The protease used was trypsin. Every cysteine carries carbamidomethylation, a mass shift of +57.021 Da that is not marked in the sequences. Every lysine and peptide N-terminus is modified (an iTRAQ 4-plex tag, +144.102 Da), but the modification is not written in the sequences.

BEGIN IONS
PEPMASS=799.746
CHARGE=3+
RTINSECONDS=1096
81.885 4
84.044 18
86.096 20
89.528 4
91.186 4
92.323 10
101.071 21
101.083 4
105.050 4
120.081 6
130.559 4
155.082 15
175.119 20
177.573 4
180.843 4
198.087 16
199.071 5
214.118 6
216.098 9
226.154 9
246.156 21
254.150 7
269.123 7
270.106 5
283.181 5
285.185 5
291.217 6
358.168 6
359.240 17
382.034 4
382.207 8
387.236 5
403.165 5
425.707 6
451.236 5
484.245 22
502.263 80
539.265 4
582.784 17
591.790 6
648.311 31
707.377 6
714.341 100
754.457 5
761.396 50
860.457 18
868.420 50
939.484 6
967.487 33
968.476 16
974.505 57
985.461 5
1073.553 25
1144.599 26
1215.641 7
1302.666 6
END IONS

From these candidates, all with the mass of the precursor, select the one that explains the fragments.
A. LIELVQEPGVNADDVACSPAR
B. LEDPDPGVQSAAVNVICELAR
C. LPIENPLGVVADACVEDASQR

Pick B, LEDPDPGVQSAAVNVICELAR.

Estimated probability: 0.99
Fragment annotation:
- 84.044: immonium E-H2O
- 86.096: immonium L/I
- 101.071: immonium Q
- 155.082: int. PG
- 175.119: y1
- 198.087: int. QS-H2O
- 214.118: int. VN
- 216.098: int. QS
- 246.156: y2
- 254.150: int. PGV
- 270.106: int. DPG
- 359.240: y3
- 382.207: int. PGVQ
- 387.236: b2
- 403.165: int. ICE
- 484.245: b3-H2O
- 502.263: b3
- 648.311: y5
- 714.341: b5
- 761.396: y6
- 860.457: y7
- 868.420: b7
- 939.484: y18-H2O++
- 967.487: b8
- 974.505: y8
- 1144.599: y10
- 1215.641: y11
- 1302.666: y12